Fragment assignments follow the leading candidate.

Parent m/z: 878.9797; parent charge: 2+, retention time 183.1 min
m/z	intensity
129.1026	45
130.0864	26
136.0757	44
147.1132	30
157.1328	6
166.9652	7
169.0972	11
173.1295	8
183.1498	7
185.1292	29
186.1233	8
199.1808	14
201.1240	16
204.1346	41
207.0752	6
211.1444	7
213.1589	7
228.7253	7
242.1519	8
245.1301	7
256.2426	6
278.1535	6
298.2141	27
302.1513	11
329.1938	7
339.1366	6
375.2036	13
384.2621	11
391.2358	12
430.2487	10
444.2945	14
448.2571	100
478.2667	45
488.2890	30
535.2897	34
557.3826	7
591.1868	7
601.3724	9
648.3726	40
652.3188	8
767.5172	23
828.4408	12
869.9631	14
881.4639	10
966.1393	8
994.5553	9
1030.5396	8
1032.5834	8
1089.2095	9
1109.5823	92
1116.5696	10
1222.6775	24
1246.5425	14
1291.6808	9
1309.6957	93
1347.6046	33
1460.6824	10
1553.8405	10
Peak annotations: 147.1132 y1, 204.1346 y2, 448.2571 y4, 535.2897 y5, 648.3726 y6, 1032.5834 y10, 881.4639 b8, 994.5553 b9, 1109.5823 b10, 1222.6775 b11, 1309.6957 b12, 1553.8405 b14, 129.1026 y1-H2O, 130.0864 y1-NH3, 186.1233 y2-H2O, 430.2487 y4-H2O, 1291.6808 b12-H2O, 869.9631 p-H2O²⁺, 173.1295 int LS-CO, 201.1240 int LS, 213.1589 int VI, 245.1301 int PF, 302.1513 int PFG
Match: [-17.0265]-QVMQRVGVIDLSPFGK 99%
Modified residues: cyclisation to pyroglutamate on the N-terminus; Chemical formula: C79H129N21O22S; Precursor error: +6.1 ppm; Explained intensity: 58%; Bonds covered: 8 of 15; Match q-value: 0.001; Protein: Dimethylglycine dehydrogenase, mitochondrial (Dmgdh, Q9DBT9); Stretches of unproven order: Q1-V6, G7-V8, P13-F14

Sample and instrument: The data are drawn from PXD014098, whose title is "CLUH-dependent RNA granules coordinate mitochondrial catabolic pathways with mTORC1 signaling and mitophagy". This sample is of Mus musculus origin. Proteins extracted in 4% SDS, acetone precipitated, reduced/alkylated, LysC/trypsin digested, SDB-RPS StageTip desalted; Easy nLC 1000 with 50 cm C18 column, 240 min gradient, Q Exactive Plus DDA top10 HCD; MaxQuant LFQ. Proteins were digested with trypsin. Fragmented by HCD.